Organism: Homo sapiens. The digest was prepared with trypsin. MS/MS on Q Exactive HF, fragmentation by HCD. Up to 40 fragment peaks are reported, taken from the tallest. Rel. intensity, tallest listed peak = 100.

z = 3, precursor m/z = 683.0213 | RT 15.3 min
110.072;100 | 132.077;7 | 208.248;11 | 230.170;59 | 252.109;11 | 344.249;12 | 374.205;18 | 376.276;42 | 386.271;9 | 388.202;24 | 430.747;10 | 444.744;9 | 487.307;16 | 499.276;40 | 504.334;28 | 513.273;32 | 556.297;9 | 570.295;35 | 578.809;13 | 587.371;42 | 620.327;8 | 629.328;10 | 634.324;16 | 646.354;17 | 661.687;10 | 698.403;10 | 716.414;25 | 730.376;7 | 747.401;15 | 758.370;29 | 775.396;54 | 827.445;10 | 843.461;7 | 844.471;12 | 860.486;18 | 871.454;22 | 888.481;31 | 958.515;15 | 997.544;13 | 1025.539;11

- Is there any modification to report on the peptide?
  Yes. What should be reported: a TMT 6/10/11-plex tag on the N-terminus, oxidation on M10 and a TMT 6/10/11-plex tag on K12.

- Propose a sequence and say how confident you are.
  [TMT6plex]-RMEELHNQEM[Oxidation]QK[TMT6plex]
Est. probability: 99%
Not ruled out: none

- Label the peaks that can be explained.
  110.072: imm(H) | 230.170: intact tag | 252.109: internal HN | 376.276: y1+ | 386.271: b1+ | 388.202: b4++ | 444.744: b5++ | 487.307: y2-NH3+ | 504.334: y2+ | 513.273: b6++ | 570.295: b7++ | 587.371: y3-CH4SO+ | 629.328: b3-NH3+ | 634.324: b8++ | 646.354: b3+ | 661.687: parent-CH4SO+++ | 716.414: y4-CH4SO+ | 747.401: a4+ | 758.370: b4-NH3+ | 775.396: b4+ | 844.471: y5-CH4SO+ | 860.486: a5+ | 871.454: b5-NH3+ | 888.481: b5+ | 958.515: y6-CH4SO+ | 997.544: a6+ | 1025.539: b6+

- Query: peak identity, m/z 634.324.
  The identity of the m/z 634.324 peak is b8++: the first 8 residues (RMEELHNQ), charge 2+.